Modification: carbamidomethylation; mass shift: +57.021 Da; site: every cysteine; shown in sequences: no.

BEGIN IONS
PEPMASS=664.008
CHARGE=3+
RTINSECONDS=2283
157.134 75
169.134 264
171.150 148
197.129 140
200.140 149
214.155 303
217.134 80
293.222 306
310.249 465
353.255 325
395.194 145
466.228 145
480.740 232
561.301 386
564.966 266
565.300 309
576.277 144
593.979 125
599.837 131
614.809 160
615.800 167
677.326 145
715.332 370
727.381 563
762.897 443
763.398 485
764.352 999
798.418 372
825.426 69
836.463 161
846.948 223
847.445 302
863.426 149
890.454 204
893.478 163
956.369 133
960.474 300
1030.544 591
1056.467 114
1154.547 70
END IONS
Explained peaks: y5 576.277, y6 +T 677.326, y7 +S 764.352, y8 +V 863.426, y9 +P 960.474, y9++ 480.740, y13++ 727.381, y14++ +A 762.897, y15++ +A 798.418, y16++ +P 846.948, y16+++ 564.966, y17++ +S 890.454, y17+++ 593.979, b4 395.194, b5 +A 466.228, b9 893.478, b10 +H 1030.544, int(PV-CO) 169.134, int(PV) 197.129, y16+++ 13C 565.300, y14++ 13C 763.398, y16++ 13C 847.445
Best hit: [-17.0265]-QVSPAASLRHPVSTSENAR
Estimated probability: 0.99
Molecular formula: C83H136N28O29; Share of listed intensity explained: 65%; Neutral mass: 1989.002 Da; Order taken from the database: Q1-V2, S7-R9, S15-R19

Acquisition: The biological source of the sample is Homo sapiens. Experimental condition: strain: U2OS; treatment: hydroxyurea; time: 24 h; extract: His10-SUMO-2 conjugate purification (denaturing). Digestion enzyme: trypsin. Ion dissociation was performed by HCD.